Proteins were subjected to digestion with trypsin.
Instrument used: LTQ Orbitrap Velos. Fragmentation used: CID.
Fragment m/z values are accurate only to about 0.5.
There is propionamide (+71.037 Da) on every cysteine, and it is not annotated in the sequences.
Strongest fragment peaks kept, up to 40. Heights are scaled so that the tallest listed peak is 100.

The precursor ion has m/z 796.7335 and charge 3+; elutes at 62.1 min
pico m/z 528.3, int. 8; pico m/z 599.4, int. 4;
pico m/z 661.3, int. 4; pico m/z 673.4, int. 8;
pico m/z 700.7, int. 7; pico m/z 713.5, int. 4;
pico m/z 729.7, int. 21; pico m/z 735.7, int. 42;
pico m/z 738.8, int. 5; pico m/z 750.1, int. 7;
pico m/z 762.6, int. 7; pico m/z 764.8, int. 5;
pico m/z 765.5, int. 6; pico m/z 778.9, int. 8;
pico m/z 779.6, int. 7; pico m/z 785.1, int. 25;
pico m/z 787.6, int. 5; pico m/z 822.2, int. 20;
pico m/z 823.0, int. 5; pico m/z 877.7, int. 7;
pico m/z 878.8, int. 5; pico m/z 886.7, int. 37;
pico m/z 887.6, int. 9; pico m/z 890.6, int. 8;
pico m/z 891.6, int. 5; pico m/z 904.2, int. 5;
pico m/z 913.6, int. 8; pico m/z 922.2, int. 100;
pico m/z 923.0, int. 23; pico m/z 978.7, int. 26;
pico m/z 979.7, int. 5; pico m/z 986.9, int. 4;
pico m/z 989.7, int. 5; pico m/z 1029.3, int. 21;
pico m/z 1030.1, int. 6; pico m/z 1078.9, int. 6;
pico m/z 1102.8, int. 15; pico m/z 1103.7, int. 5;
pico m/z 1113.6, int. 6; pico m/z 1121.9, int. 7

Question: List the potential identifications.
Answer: {"AIFTLAENEDSAEVYHIVNPR": "99%"}

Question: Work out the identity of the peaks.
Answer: y13++ = 764.8, y14++ = 822.2, y15++ = 886.7, y16++ = 922.2, y17++ = 978.7, y18++ = 1029.3, y19++ = 1102.8, b5-H2O+ = 528.3, y19-H2O+++ or y19-NH3+++ = 729.7, y6+ or y19+++ = 735.7

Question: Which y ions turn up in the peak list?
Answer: y13, y14, y15, y16, y17, y18 and y19.